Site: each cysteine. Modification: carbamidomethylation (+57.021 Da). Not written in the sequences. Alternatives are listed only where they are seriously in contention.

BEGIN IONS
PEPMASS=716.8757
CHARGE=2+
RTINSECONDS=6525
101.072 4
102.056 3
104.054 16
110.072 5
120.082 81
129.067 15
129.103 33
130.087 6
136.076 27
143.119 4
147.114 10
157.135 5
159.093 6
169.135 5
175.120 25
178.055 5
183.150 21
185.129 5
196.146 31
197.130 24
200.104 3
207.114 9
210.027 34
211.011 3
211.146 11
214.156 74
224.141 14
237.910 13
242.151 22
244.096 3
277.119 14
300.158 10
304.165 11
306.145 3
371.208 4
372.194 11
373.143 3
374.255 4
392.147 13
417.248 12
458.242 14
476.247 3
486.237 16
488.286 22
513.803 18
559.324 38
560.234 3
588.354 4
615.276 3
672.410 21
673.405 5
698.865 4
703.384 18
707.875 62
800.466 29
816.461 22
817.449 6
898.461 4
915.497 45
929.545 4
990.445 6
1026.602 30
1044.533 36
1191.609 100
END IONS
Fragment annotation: y_1 +R = 175.120, y_2 +E = 304.165, y_3 +L = 417.248, y_4 +A = 488.286, y_5 +A = 559.324, y_6 +L = 672.410, y_7 +Q = 800.466, y_8 +D = 915.497, y_9 +E = 1044.533, y_10 +F = 1191.609, b_2 +QI = 242.151, y_8-NH3 = 898.461, b_2-H2O = 224.141, b_3-H2O = 371.208, b_3-NH3 = 372.194, b_5-H2O = 615.276, a_1 = 101.072, a_2 = 214.156, precursor-H2O^2+ = 707.875, internal LA-CO = 157.135, internal LA = 185.129, internal DQ = 244.096, internal FE = 277.119, internal FED = 392.147, imm(E) = 102.056, imm(F) = 120.082
What it could be: {"QIFEDQLAALER": "firm, 99%"}
Theoretical neutral mass: 1431.7358 Da
Matched intensity: 59%
Measured neutral mass: 1431.737 Da
Further peaks fit a co-eluting peptide: DDKNSPIYGMPILDVDKAR, 3+, precursor 716.36. Ions: y_3 = 374.255, b_5 = 560.234, y_5 = 588.354, y_7 = 816.461, y_8 = 929.545, y_9 = 1026.602

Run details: Digestion was done with trypsin. These spectra were measured on Q Exactive.